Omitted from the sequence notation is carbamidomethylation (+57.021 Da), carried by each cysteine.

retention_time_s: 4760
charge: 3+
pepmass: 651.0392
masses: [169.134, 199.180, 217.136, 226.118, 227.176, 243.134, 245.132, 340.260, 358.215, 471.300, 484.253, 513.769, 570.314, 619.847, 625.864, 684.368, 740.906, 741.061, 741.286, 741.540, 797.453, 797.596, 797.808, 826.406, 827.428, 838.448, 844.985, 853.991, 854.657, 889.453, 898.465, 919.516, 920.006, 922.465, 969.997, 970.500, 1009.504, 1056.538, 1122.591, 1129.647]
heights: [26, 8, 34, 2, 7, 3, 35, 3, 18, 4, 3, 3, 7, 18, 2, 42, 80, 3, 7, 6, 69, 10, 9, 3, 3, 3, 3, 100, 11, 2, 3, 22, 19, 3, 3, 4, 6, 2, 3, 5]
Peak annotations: 484.253 -> y4; 513.769 -> y9++; 570.314 -> y10++; 619.847 -> y11++; 684.368 -> y12++; 740.906 -> y13++; 797.453 -> y14++; 853.991 -> y15++; 919.516 -> y16++; 245.132 -> b2; 358.215 -> b3; 471.300 -> b4; 922.465 -> y8-NH3; 1009.504 -> y9-NH3; 1122.591 -> y10-NH3; 844.985 -> y15-H2O++; 217.136 -> a2; 199.180 -> internal LL-CO; 227.176 -> internal LL; 243.134 -> internal LE; 340.260 -> internal LLL
Candidate: LMLLLEVISGERLPRPD
ID confidence: confident, 99%
Other candidates: n/a
Modified residues: none; Molecular formula: C87H151N23O25S; Bonds covered: 9 of 16; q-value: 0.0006; Taxon: Mus musculus; Precursor neutral mass: 1950.096 Da; Residues the ladder does not order: S9-L13, P14-D17

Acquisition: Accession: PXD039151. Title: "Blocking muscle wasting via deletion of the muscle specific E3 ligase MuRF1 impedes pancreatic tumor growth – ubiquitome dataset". Derived from Mus musculus. Sample details: material: tibialis anterior muscle (pooled); extract: diGly (K-ε-GG) ubiquitin remnant peptide enrichment. Protease used: trypsin. Precursors were fragmented using HCD; instrument: Orbitrap Fusion Lumos.